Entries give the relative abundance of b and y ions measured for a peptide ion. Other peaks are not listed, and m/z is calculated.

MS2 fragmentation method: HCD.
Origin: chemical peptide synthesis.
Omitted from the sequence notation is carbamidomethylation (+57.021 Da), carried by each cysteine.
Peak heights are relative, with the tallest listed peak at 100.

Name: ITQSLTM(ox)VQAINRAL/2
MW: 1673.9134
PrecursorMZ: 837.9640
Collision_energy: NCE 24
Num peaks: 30
132.102 1 y1
215.139 10 b2
343.198 9 b3
359.240 18 y3
430.230 28 b4
473.283 74 y4
543.314 17 b5
566.811 2 y10^2
586.367 33 y5
623.353 1 y11^2
644.361 9 b6
657.404 62 y6
666.869 1 y12^2
730.898 46 y13^2
736.898 20 b13^2
772.417 31 b14^2
781.422 22 y14^2
785.463 69 y7
791.397 11 b7
884.531 38 y8
890.465 16 b8
1018.524 13 b9
1031.567 37 y9
1089.561 15 b10
1132.614 100 y10
1202.645 15 b11
1245.698 24 y11
1316.688 3 b12
1332.730 46 y12
1460.789 9 y13

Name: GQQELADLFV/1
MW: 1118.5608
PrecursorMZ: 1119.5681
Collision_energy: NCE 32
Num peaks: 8
186.087 58 b2
265.155 14 y2
314.146 74 b3
443.188 100 b4
556.273 66 b5
627.310 51 b6
742.337 58 b7
855.421 37 b8

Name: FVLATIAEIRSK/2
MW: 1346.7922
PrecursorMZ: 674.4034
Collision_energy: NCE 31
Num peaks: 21
147.113 2 y1
234.145 4 y2
247.144 90 b2
360.228 40 b3
390.246 8 y3
408.751 2 y7^2
431.265 12 b4
459.274 14 y8^2
494.793 17 y9^2
503.330 19 y4
532.313 11 b5
551.335 53 y10^2
600.869 6 y11^2
632.373 23 y5
645.397 2 b6
703.410 79 y6
816.494 54 y7
917.541 100 y8
988.579 83 y9
1101.663 80 y10
1201.694 2 b11

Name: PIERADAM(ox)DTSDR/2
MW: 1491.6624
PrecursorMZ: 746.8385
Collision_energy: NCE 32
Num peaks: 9
175.119 69 y1
478.226 100 y4
496.288 12 b4
577.249 19 y10^2
682.352 69 b6
811.325 25 y7
997.389 12 y9
1015.451 38 b9
1318.558 19 b12

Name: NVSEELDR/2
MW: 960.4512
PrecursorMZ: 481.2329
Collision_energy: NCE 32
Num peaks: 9
175.119 13 y1
214.119 12 b2
290.146 3 y2
301.151 1 b3
403.230 7 y3
532.273 11 y4
661.315 11 y5
748.347 100 y6
847.416 2 y7

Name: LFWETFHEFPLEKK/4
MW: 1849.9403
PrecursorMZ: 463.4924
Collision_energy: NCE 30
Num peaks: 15
147.113 43 y1
261.160 32 b2
275.208 50 y2
307.697 35 y5^2
404.250 23 y3
514.282 35 y8^2
517.334 23 y4
587.816 19 y9^2
614.387 87 y5
638.340 45 y10^2
702.862 100 y11^2
761.456 33 y6
795.901 34 y12^2
890.498 23 y7
1027.557 12 y8

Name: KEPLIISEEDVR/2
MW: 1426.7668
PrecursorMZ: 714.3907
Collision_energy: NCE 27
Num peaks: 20
175.119 5 y1
258.145 15 b2
274.187 76 y2
355.198 3 b3
389.214 3 y3
468.282 6 b4
518.257 5 y4
581.366 15 b5
585.822 72 y10^2
647.299 7 y5
650.343 6 y11^2
694.450 8 b6
734.332 43 y6
781.482 2 b7
847.416 63 y7
960.500 37 y8
1073.584 8 y9
1154.594 28 b10
1170.636 100 y10
1299.679 11 y11